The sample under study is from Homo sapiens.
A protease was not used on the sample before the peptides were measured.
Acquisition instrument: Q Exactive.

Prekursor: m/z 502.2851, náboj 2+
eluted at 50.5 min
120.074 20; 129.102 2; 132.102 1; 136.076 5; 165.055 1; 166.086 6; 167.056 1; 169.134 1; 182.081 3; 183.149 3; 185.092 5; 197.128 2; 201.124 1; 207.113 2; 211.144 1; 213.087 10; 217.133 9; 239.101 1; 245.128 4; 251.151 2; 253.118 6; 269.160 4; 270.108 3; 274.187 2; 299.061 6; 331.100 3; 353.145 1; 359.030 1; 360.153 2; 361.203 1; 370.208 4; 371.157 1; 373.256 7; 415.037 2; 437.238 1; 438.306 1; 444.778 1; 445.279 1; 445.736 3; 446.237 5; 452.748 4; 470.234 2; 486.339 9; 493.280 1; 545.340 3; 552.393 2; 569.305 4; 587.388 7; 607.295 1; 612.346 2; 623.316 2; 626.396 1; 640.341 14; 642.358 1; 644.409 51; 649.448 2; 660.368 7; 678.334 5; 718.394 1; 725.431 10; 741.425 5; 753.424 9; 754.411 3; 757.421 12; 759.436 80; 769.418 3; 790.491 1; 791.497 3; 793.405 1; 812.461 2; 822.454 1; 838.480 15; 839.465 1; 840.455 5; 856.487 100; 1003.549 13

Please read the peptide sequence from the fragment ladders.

Neutral precursor mass: 1002.556 Da, from m/z 502.2851 at charge 2+.

From a start of water plus a proton (19.018), the y ions read from the C-terminal end:
y2 274.187: +255.169 = a gap, perhaps R + V
y3 373.256: +99.069 = V
y4 486.339: +113.083 = L/I
y5 587.388: +101.049 = T
y6 644.409: +57.021 = G
y7 759.436: +115.027 = D
y8 856.487: +97.051 = P
MH+ minus the last y ion: 147.08 = F

b series, N-terminal residue first, counted from a proton (1.007):
b2 245.128: +244.121 = a gap, perhaps F + P, or L/I + M
b3 360.153: +115.025 = D

Reading, N- to C-terminus: FPDGTLV[255.169 Da] (unresolved stretches are given as masses). Mass does not tell L from I, so L stands for either.

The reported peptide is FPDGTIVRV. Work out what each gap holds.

255.169 = RV (calculated 255.170)
Calculated mass 1002.550 Da; observed 1002.556 Da.

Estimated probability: 0.99
Peak identities: 185.092 int. PD-28; 213.087 int. PD; 217.133 a2; 245.128 b2; 270.108 int. PDG; 274.187 y2; 360.153 b3; 371.157 int. PDGT; 373.256 y3; 486.339 y4; 493.280 precursor-18^2; 587.388 y5; 626.396 y6-18; 644.409 y6; 741.425 y7-18; 759.436 y7; 838.480 y8-18; 839.465 y8-17; 856.487 y8